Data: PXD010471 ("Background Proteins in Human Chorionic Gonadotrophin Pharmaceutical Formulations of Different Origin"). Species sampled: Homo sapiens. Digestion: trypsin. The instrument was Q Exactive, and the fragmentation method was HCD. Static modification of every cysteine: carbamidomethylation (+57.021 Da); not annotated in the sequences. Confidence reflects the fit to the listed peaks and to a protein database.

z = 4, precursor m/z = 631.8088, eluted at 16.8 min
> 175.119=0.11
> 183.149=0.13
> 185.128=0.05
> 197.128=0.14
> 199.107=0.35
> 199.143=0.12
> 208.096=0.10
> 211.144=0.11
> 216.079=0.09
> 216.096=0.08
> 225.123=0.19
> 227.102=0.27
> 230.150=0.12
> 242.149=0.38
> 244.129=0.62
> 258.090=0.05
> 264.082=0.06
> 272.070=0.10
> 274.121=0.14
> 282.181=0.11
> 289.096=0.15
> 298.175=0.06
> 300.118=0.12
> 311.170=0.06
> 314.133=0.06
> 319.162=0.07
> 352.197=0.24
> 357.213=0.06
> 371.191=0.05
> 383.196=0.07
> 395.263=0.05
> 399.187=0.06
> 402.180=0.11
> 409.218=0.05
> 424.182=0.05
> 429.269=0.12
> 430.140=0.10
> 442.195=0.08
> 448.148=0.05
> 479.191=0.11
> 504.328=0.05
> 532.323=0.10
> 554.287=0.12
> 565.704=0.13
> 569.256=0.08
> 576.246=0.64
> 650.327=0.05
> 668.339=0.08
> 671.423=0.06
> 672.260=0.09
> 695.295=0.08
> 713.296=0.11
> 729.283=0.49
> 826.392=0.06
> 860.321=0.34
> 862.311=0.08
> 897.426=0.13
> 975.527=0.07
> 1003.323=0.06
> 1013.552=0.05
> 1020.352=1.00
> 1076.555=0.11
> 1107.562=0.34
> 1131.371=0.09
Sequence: VVPESQCQMETKPLAIHPCGDK, high, 90%
Modifications: only the fixed ones | Monoisotopic mass: 2523.1920 Da | Precursor mass error: +5.6 ppm | Intensity explained: 31% | Organism: Homo sapiens | Neutral mass: 2523.206 Da | Order not shown by the fragments: P3-K12, P13-L14, G20-K22
Assignments: 576.246 y5+; 244.129 y2-H2O+; 1107.562 y10+; 897.426 y8+; 554.287 y10++; 199.143 b2+; 282.181 internal-PLA; 479.191 y4+; 713.296 y6+; 430.140 internal-PCGD; 532.323 internal-PLAIH; 695.295 y6-H2O+; 442.195 internal-PESQ; 319.162 y3+; 314.133 internal-PES; 826.392 y7+; 395.263 internal-PLAI; 650.327 b17+++